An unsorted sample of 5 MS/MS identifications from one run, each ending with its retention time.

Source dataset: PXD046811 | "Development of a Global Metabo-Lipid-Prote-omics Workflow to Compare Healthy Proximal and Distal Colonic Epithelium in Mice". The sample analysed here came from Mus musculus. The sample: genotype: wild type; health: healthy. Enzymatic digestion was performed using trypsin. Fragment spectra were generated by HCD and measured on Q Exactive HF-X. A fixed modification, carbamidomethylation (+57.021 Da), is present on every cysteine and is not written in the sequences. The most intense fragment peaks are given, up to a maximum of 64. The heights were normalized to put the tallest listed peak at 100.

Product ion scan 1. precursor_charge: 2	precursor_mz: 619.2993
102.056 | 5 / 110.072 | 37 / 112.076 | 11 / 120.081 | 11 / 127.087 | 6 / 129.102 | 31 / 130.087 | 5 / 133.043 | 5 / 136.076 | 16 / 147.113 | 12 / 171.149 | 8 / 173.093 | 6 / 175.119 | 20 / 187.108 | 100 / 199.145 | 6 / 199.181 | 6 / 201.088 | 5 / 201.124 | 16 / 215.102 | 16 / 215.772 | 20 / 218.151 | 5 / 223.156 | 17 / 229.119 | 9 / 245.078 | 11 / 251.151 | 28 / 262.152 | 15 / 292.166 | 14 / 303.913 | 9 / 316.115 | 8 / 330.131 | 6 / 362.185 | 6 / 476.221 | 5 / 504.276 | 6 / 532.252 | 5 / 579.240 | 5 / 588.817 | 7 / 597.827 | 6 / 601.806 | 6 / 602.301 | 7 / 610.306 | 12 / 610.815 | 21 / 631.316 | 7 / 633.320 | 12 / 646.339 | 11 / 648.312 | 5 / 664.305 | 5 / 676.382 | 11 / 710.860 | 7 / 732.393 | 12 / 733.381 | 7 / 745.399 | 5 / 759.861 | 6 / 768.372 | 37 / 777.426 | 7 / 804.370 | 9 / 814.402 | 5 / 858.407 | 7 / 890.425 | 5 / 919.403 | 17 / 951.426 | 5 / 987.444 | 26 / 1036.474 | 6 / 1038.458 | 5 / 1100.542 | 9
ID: HLESWCIHR
ID confidence: secure, 99%
What each peak is:
m/z 175.119: y1
m/z 858.407: y6
m/z 987.444: y7
m/z 1100.542: y8
m/z 251.151: b2
m/z 532.252: b8++
m/z 362.185: b3-H2O
m/z 223.156: a2
m/z 102.056: imm. E
m/z 110.072: imm. H
m/z 133.043: imm. C(cam)
Recorded at 45.5 min

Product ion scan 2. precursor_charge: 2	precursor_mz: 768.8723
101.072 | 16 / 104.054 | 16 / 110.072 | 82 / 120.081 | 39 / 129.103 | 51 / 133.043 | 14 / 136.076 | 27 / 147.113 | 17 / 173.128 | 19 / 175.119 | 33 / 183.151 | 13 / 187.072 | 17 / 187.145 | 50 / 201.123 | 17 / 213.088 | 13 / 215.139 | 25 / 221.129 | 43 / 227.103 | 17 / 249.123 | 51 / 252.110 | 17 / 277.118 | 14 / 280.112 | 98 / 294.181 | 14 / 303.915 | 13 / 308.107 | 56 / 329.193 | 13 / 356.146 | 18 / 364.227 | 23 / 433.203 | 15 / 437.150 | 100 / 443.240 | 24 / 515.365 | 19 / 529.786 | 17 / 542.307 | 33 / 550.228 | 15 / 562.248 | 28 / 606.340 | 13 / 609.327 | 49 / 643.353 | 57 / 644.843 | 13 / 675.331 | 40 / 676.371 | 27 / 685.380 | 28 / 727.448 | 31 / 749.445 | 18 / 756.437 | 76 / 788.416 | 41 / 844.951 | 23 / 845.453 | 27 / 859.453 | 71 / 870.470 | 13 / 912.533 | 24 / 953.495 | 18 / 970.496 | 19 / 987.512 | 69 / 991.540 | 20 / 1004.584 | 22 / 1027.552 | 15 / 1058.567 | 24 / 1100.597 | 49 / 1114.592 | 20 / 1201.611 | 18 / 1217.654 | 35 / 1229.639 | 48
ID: CFELQALLEEER
ID confidence: secure, 99%
What each peak is:
m/z 175.119: y1
m/z 433.203: y3
m/z 562.248: y4
m/z 675.331: y5
m/z 788.416: y6
m/z 859.453: y7
m/z 987.512: y8
m/z 1100.597: y9
m/z 1229.639: y10
m/z 308.107: b2
m/z 437.150: b3
m/z 550.228: b4
m/z 133.043: a1
m/z 280.112: a2
m/z 101.072: imm. Q
m/z 120.081: imm. F
Recorded at 101.6 min

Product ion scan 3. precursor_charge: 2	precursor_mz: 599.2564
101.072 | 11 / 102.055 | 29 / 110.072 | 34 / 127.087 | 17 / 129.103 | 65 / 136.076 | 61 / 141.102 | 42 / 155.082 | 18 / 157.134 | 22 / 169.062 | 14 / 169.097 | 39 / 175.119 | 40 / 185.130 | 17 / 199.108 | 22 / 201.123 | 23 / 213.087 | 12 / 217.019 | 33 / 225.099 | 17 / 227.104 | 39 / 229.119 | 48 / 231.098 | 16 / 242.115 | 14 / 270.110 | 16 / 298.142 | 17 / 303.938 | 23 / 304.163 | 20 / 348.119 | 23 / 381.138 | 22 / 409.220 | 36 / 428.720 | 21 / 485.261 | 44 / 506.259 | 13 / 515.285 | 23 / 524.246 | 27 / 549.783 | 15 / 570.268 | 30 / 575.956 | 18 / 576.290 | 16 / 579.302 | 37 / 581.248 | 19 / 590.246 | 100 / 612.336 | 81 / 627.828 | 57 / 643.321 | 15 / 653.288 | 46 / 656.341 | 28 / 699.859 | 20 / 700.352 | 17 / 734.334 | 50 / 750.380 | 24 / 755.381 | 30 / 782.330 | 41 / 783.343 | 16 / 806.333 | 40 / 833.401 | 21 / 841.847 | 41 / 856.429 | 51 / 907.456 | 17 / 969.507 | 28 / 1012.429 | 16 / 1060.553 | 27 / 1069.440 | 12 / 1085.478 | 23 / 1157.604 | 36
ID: QGTEEEDSFR
ID confidence: secure, 99%
What each peak is:
m/z 175.119: y1
m/z 409.220: y3
m/z 524.246: y4
m/z 653.288: y5
m/z 782.330: y6
m/z 1012.429: y8
m/z 1069.440: y9
m/z 169.062: b2-NH3
m/z 270.110: b3-NH3
m/z 101.072: a1
m/z 590.246: p-H2O++
m/z 102.055: imm. E
Recorded at 35.9 min

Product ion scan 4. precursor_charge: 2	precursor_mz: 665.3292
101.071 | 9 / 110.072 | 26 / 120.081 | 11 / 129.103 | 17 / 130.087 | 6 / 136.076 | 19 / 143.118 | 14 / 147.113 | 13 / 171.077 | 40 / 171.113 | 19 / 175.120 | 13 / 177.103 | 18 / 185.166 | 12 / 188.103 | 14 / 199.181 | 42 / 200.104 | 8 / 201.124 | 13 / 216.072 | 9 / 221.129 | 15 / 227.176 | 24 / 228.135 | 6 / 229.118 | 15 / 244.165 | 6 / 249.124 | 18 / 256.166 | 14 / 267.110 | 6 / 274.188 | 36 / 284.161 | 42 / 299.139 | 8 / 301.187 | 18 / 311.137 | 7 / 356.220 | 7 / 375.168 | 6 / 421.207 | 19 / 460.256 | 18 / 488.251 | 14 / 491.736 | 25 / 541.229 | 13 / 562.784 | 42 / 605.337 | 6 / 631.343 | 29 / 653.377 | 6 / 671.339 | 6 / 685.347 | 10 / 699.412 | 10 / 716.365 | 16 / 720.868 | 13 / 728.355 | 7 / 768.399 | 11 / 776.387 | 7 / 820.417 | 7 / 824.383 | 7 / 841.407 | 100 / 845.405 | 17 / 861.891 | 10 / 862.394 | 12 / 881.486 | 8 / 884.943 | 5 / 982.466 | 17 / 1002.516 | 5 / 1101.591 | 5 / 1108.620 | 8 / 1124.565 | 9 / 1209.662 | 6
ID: TFVHEWAHFR
ID confidence: secure, 99%
What each peak is:
m/z 175.120: y1
m/z 716.365: y5
m/z 845.405: y6
m/z 982.466: y7
m/z 491.736: y7++
m/z 249.124: b2
m/z 221.129: a2
m/z 110.072: imm. H
m/z 120.081: imm. F
Recorded at 61.2 min

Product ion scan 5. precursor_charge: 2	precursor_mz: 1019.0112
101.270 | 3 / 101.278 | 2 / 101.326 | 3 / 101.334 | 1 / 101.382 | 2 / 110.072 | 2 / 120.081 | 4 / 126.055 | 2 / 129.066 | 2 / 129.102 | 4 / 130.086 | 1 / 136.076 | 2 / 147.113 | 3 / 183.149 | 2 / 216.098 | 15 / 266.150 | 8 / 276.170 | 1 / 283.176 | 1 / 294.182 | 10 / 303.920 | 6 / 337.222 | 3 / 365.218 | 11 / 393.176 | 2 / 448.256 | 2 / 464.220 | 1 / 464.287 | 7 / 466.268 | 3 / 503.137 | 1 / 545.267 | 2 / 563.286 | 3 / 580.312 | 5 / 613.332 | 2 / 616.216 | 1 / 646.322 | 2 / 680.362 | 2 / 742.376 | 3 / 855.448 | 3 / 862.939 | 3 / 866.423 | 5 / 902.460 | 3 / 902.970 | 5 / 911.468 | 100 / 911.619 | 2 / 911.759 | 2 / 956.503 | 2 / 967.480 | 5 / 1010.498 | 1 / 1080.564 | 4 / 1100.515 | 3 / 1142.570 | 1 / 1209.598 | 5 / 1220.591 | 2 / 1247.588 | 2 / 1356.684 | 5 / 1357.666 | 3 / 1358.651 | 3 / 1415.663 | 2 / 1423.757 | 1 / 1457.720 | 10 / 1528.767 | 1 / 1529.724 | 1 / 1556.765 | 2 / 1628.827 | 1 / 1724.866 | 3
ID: TNPPAVTFELTGETDGIFK
ID confidence: secure, 99%
What each peak is:
m/z 147.113: y1
m/z 294.182: y2
m/z 464.287: y4
m/z 680.362: y6
m/z 866.423: y8
m/z 967.480: y9
m/z 1080.564: y10
m/z 1209.598: y11
m/z 1356.684: y12
m/z 1457.720: y13
m/z 1556.765: y14
m/z 1724.866: y16
m/z 862.939: y16++
m/z 911.468: y17++
m/z 216.098: b2
m/z 580.312: b6
m/z 1357.666: b13
m/z 129.102: y1-H2O
m/z 130.086: y1-NH3
m/z 276.170: y2-H2O
m/z 902.460: y17-H2O++
m/z 902.970: y17-NH3++
m/z 393.176: b4-NH3
m/z 464.220: b5-NH3
m/z 563.286: b6-NH3
m/z 1010.498: p-NH3++
m/z 266.150: PPA internal
m/z 365.218: PPAV internal
m/z 466.268: PPAVT internal
m/z 613.332: PPAVTF internal
m/z 120.081: imm. F
Recorded at 101.6 min